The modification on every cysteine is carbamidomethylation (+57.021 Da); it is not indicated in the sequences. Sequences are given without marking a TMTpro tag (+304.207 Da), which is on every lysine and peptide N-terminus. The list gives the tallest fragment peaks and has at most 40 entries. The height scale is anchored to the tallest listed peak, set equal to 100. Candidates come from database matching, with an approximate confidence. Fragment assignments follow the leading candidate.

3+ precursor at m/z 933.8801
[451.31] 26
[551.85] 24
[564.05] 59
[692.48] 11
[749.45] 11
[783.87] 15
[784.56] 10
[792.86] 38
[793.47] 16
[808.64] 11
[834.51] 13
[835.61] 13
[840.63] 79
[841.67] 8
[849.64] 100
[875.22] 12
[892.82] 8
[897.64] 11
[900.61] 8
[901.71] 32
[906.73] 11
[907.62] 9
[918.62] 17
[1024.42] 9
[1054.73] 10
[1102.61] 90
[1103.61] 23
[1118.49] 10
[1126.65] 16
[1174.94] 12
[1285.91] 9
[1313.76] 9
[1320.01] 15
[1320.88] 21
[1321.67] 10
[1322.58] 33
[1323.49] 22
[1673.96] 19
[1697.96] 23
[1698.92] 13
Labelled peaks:
451.31	y1 +K
692.48	y3 +QL
918.62	y5 +PE
1102.61	y7 +PS
551.85	y7^2
1673.96	y13
1126.65	b7
564.05	b7^2
749.45	b11^2
792.86	b12^2 +S
1697.96	b13 +L
849.64	b13^2
1054.73	b17^2
1118.49	b18^2 +Q
1174.94	b19^2 +L
900.61	y5-H2O
840.63	b13-H2O^2
1103.61	y7 13C
1698.92	b13 13C
Candidate: LLNRPLDGVTNSLPSPEQLK
Estimated probability: 99%
Could also be: none close
Modifications: only the fixed ones
Error: +1.2 ppm
Share of listed intensity explained: 67%
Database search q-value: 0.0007
From protein: 1-phosphatidylinositol 4,5-bisphosphate phosphodiesterase delta-1 (PLCD1, P51178)
Order not fixed by the main ion series: L1-D7, G8-N11, P14-S15, P16-E17

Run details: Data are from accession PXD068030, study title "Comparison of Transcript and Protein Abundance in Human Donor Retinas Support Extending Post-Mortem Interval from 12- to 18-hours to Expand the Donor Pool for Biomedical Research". The biological material was derived from Homo sapiens. Sample details: material: retina (macular punch inferior to fovea); mixed in multiplex: post-mortem interval 12 h and 18 h, 7 donors; fraction: high pH fraction 32% acetonitrile. Digestion enzyme: trypsin. Fragmentation: CID; instrument: Orbitrap Eclipse. Expect fragment mass errors of up to 0.5 m/z.